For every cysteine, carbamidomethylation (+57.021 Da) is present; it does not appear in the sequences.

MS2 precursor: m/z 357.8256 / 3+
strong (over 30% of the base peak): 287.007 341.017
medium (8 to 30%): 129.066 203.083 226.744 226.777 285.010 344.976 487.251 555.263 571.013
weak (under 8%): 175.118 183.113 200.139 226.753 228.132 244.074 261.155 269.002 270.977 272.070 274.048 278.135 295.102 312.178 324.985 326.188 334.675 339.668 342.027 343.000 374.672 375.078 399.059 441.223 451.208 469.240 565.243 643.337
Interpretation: ECNINEHR
Match confidence: 0.90
Calculated mass: 1070.4563 Da; Mass error: -1.3 ppm; Cleavages seen: 5 of 7; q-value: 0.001; Measured neutral mass: 1070.455 Da; Residues whose order the peaks leave open: E1-N3
Interpreted peaks:
175.118  y1
272.070  b2-H2O
278.135  y4++
312.178  y2
334.675  y5++
441.223  y3
555.263  y4

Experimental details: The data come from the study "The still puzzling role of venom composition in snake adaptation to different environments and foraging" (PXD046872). Venoms from five sympatric pit viper species (Bothrocophias hyoprora, Bothrops taeniatus, Bothrops bilineatus smaragdinus, Bothrops brazili, Bothrops atrox) collected in the wild in the Amazon rainforest were compared. The aim was to see whether venom composition relates to arboreal versus terrestrial habitat or to species dispersal. Venom gland transcriptomes served as the database for shotgun proteomics of venoms pooled per species, each injected three times. Digestion protease: trypsin. MS instrument: Orbitrap Exploris 480.